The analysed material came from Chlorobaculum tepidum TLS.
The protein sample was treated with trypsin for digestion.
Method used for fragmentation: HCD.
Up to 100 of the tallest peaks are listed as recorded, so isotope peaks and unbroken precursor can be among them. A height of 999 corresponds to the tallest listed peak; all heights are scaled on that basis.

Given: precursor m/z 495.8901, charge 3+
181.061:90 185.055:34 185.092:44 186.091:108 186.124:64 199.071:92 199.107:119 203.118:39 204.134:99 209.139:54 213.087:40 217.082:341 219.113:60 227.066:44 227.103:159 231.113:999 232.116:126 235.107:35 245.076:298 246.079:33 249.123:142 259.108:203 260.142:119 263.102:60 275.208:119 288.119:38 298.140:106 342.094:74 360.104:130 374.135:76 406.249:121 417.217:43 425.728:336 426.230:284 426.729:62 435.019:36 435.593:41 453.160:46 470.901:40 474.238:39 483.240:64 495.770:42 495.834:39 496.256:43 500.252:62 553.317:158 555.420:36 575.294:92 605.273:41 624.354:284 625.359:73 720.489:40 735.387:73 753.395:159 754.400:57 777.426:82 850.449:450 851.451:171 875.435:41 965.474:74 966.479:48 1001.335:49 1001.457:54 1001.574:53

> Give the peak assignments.
y2 +KK 275.208
y3 +M 406.249
y4 +F 553.317
y5 +A 624.354
y6 +E 753.395
y7 +P 850.449
y7++ 425.728
y8 +D 965.474
y8++ 483.240
y10++ +DE 605.273
y6-H2O 735.387
y7-NH3++ 417.217
y8-H2O++ 474.238
b2-H2O 259.108
b3-H2O 374.135
a2 249.123
internal-PEA 298.140
internal-DED-H2O 342.094
internal-DED 360.104
y7++ 13C 426.230
y7++ 13C2 426.729
y5 13C 625.359
y6 13C 754.400
y7 13C 851.451
y8 13C 966.479

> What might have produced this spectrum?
{"EFDEDPEAFMKK": "99%"}